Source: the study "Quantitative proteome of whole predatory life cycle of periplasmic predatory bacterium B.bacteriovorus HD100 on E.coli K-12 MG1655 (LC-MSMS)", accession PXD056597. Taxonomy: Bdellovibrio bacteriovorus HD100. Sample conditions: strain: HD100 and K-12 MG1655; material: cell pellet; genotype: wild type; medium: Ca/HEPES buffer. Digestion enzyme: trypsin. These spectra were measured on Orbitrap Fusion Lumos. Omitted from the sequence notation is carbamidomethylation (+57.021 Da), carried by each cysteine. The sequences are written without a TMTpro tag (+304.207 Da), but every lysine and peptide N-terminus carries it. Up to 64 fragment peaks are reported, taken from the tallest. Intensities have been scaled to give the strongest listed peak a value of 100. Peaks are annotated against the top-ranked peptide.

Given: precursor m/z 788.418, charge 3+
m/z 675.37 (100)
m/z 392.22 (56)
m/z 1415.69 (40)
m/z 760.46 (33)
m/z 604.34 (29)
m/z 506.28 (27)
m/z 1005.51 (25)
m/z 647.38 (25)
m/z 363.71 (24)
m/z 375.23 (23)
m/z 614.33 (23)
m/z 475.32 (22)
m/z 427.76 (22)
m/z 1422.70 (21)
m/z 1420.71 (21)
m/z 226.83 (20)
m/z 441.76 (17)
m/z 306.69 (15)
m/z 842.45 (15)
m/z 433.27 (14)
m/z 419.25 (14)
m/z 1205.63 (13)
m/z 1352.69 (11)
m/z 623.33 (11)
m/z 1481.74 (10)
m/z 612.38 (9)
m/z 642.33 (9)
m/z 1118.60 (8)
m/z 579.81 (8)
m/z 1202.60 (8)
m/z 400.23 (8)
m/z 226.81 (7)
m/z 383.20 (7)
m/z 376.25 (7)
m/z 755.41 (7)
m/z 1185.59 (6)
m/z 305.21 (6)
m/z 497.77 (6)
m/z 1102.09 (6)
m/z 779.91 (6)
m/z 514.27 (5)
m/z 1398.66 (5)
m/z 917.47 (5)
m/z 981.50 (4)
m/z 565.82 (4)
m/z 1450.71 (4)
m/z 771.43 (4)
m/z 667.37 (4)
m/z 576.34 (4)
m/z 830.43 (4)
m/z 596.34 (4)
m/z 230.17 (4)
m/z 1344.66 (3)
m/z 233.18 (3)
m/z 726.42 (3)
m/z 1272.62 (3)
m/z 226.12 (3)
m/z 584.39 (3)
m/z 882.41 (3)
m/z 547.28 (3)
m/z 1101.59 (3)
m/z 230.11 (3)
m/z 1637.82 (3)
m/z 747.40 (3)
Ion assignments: 400.23 -> y3 +PQR | 514.27 -> y4 +N | 642.33 -> y5 +Q | 755.41 -> y6 +I | 842.45 -> y7 +S | 1005.51 -> y8 +Y | 1118.60 -> y9 +L | 1205.63 -> y10 +S | 1352.69 -> y11 +F | 1481.74 -> y12 +E | 1637.82 -> y14 +GV | 376.25 -> b1 +A | 475.32 -> b2 +V | 612.38 -> b3 +H | 306.69 -> b3++ | 726.42 -> b4 +N | 363.71 -> b4++ | 392.22 -> b5++ +G | 441.76 -> b6++ +V | 506.28 -> b7++ +E | 579.81 -> b8++ +F | 623.33 -> b9++ +S | 383.20 -> y3-NH3 | 497.77 -> b7-NH3++ | 614.33 -> b9-H2O++ | 584.39 -> a3 | 226.12 -> internal PQ | 305.21 -> tag ion
Leading candidate: AVHNGVEFSLYSIQNPQR - 99%
Modifications: only the fixed ones | Chemical formula: C99[13C]7H164N28[15N]2O31 | Theoretical neutral mass: 2362.2354 Da | Matched intensity: 44% | Protein: Putative lactoylglutathione lyase (Bd2520, Q6MK89) | Measured neutral mass: 2362.232 Da
Likely also present: SGFAYSIGDSIR, charge 2, m/z 788.92; its peaks: 375.23 -> y3 | 547.28 -> y5 | 596.34 -> b3 | 667.37 -> b4 | 747.40 -> y7 | 830.43 -> b5 | 917.47 -> b6 | 981.50 -> y9 | 1185.59 -> y11 | 1202.60 -> b9